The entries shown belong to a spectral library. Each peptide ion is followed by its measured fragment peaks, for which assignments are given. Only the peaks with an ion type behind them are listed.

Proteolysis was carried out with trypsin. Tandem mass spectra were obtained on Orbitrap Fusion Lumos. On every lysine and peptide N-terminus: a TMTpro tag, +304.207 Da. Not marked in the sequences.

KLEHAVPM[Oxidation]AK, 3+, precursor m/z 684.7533
{"mz": 305.216, "int": 18} = tag ion
{"mz": 451.322, "int": 21} = y1
{"mz": 490.324, "int": 22} = b3++
{"mz": 522.357, "int": 28} = y2
{"mz": 558.857, "int": 49} = b4++
{"mz": 594.372, "int": 72} = b5++
{"mz": 643.909, "int": 58} = b6++
{"mz": 652.361, "int": 100} = y3-NH3
{"mz": 663.419, "int": 21} = precursor-CH4SO+++
{"mz": 702.450, "int": 47} = y4-CH4SO
{"mz": 766.445, "int": 35} = y4
Confidence: 99%